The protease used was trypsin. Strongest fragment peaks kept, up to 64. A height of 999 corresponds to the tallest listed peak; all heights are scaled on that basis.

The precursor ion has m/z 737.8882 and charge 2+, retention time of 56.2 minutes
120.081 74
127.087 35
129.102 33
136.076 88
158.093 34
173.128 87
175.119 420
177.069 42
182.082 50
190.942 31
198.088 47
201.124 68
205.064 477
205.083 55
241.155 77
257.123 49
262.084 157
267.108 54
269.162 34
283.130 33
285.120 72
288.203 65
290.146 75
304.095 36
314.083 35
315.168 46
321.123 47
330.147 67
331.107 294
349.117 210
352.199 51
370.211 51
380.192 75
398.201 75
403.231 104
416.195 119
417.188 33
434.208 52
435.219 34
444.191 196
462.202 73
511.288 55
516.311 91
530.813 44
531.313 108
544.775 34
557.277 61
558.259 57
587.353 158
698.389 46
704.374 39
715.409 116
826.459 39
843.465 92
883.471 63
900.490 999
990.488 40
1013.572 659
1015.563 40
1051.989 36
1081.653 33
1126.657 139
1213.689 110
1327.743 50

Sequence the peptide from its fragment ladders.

A neutral mass of 1473.762 Da follows from the precursor at m/z 737.8882 with charge 2+.

y ladder, starting at 19.018 for water plus a proton, read from the C-terminus:
y1 175.119: +156.101 = R
y2 290.146: +115.027 = D
y3 403.231: +113.085 = L/I
y4 516.311: +113.080 = L/I
y5 587.353: +71.042 = A
y6 715.409: +128.056 = Q
y7 843.465: +128.056 = Q
y8 900.490: +57.025 = G
y9 1013.572: +113.082 = L/I
y10 1126.657: +113.085 = L/I
y11 1213.689: +87.032 = S
y(n) 1327.743: +114.054 = possibly N, or G + G
What is left from the last y ion to MH+: 147.03 = M(+15.99)

b series from the N-terminal end, starting value H+ (1.007):
b2 205.064: +204.057 = a gap consistent with C + T, or G + M(+15.99)
b3 262.084: +57.020 = G
b4 349.117: +87.033 = S
b5 462.202: +113.085 = L/I

Between the cleavages of b 205.064 and y 1327.743, by the precursor mass: 57.03 = G

The spectrum matches M(+15.99)GGSIIGQQALIDR, whose calculated mass is 1473.761 Da. Note that the steps do not separate L from I.

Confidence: 99%
Fragment assignments: y1 (175.119); y2 (290.146); y3 (403.231); y4 (516.311); y5 (587.353); y6 (715.409); y7 (843.465); y8 (900.490); y9 (1013.572); y10 (1126.657); y11 (1213.689); y13 (1327.743); b2 (205.064); b3 (262.084); b4 (349.117); b5 (462.202); y1-17 (158.093); y6-17 (698.389); y8-17 (883.471); b3-64 (198.088); b4-64 (285.120); b4-18 (331.107); b5-64 (398.201); b5-18 (444.191); b6-64 (511.288); b6-18 (557.277); a2 (177.069); a4 (321.123); a5 (434.208); int(SI-28) (173.128); int(SI) (201.124); int(QQ) (257.123); int(GGSI) (315.168)